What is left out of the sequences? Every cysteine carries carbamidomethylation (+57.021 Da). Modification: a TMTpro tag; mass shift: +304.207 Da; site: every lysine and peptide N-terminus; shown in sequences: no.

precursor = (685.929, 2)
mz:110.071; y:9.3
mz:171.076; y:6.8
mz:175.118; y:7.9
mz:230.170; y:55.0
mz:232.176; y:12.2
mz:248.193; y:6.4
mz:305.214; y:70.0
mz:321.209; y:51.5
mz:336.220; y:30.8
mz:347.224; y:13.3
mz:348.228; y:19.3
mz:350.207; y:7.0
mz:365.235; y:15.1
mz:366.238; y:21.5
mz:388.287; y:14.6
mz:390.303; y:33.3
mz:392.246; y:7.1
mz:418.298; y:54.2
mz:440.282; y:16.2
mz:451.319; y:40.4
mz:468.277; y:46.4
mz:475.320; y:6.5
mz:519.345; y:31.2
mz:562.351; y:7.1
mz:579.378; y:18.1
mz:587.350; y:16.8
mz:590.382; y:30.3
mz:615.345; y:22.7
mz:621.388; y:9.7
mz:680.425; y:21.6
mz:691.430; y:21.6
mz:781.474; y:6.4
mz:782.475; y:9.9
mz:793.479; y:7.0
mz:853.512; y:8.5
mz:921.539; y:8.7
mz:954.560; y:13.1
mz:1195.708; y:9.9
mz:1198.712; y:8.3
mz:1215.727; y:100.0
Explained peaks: 451.319 [y1 +K], 579.378 [y2 +Q], 680.425 [y3 +T], 781.474 [y4 +T], 418.298 [b1 +L], 519.345 [b2 +T], 590.382 [b3 +A], 691.430 [b4 +T], 562.351 [y2-NH3], 468.277 [y6-H2O^2], 390.303 [a1], 305.214 [intact tag]
Likeliest peptide: LTATTQK
How sure: confident
Modified residues: only the fixed ones
Chemical formula: C48[13C]14H109N11[15N]4O18
Monoisotopic mass: 1369.8426 Da
Explained intensity: 43%
Measured neutral mass: 1369.843 Da
Order not fixed by the main ion series: none

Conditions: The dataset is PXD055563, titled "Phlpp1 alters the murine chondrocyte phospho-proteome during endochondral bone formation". This one is from Mus musculus. Experimental condition: material: chondrocytes; extract: total protein (unenriched); fraction: 02. Enzyme: trypsin. For these measurements the instrument was Orbitrap Fusion Lumos.